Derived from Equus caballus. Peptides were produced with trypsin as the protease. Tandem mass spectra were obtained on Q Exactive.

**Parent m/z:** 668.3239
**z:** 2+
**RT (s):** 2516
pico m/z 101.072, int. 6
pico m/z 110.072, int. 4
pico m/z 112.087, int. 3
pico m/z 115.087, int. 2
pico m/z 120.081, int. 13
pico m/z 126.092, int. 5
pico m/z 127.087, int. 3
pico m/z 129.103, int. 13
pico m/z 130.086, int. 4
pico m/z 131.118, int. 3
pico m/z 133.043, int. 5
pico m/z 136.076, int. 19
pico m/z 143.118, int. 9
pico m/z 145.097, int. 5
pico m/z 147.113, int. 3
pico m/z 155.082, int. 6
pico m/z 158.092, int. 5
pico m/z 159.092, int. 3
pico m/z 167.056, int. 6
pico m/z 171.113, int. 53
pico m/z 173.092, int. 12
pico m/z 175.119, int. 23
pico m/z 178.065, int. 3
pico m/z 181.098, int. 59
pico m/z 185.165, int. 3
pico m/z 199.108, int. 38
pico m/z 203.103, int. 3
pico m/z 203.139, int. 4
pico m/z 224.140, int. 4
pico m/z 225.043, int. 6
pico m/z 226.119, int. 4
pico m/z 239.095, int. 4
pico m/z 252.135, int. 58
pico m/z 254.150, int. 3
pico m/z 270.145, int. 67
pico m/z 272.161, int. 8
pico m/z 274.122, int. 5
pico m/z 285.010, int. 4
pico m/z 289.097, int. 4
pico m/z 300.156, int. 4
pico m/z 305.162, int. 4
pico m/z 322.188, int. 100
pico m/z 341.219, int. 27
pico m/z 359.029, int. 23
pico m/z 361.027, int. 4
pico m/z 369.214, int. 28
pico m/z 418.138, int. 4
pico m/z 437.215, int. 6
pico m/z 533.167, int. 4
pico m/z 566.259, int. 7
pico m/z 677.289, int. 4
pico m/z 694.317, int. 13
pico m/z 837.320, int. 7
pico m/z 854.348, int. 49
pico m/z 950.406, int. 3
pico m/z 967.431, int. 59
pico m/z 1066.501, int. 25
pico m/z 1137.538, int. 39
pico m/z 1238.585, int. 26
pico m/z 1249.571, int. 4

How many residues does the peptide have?
The peptide is 11 residues long.

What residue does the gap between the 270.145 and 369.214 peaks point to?
Here the gap is 99.069, a match for valine (V) with its residue mass of 99.068.

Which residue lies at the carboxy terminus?
R, arginine.

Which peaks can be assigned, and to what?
{"175.12": "y1 +R", "322.19": "y2 +F", "437.22": "y3 +D", "566.26": "y4 +E", "694.32": "y5 +Q", "854.35": "y6 +C[+57.0215]", "967.43": "y7 +I", "1066.50": "y8 +V", "1137.54": "y9 +A", "1238.59": "y10 +T", "199.11": "b2 +PT", "270.15": "b3 +A", "369.21": "b4 +V", "158.09": "y1-NH3", "305.16": "y2-NH3", "677.29": "y5-NH3", "837.32": "y6-NH3", "950.41": "y7-NH3", "181.10": "b2-H2O", "252.14": "b3-H2O", "171.11": "a2", "341.22": "a4", "145.10": "int. TA-CO", "155.08": "int. TA-H2O", "173.09": "int. TA", "254.15": "int. TAV-H2O", "272.16": "int. TAV", "274.12": "int. IC[+57.0215]", "289.10": "int. C[+57.0215]Q", "418.14": "int. C[+57.0215]QE", "533.17": "int. C[+57.0215]QED", "101.07": "imm. Q", "112.09": "imm. R-NH3", "120.08": "imm. F", "133.04": "imm. C(cam)"}

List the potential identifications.
PTAVIC[+57.0215]QEDFR - 99%